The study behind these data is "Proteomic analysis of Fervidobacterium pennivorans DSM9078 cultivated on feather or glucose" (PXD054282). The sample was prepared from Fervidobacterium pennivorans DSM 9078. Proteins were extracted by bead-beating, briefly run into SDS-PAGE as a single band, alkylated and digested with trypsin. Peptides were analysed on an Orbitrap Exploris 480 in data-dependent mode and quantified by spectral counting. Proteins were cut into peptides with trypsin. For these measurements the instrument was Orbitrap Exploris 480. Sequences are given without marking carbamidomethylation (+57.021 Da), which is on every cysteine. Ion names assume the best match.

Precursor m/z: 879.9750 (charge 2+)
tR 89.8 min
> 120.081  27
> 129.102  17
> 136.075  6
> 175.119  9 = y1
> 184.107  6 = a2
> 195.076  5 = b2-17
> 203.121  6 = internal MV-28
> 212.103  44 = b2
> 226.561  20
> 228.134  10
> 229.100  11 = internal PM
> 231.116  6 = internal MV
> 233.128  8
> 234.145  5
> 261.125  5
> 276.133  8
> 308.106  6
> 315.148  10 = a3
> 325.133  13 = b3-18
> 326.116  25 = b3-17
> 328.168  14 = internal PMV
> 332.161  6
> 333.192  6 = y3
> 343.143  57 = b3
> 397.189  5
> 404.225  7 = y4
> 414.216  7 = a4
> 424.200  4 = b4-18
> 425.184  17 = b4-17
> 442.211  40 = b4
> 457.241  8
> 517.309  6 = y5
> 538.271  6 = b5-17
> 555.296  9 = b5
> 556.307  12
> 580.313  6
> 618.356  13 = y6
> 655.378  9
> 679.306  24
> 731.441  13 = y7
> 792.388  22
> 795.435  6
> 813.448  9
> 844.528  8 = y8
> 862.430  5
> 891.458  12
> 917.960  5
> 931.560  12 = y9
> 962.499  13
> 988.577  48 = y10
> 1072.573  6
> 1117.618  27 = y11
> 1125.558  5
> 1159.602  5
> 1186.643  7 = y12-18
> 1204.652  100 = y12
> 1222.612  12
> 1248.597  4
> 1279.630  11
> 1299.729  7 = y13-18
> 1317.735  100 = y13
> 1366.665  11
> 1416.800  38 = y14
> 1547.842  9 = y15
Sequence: NPMVISEGSLLTLASAR
Estimated probability: 99%
Also possible: n/a
PTMs: none
Theoretical neutral mass: 1757.9346 Da
Precursor mass error: +0.5 ppm
Bonds covered: 14 of 16
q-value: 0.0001
Protein match: Acetamidase/formamidase (Ferpe_0150, H9U9W0)
Position in protein: 218-234
Species: Fervidobacterium pennivorans
Residues whose order the peaks leave open: N1-P2, S15-A16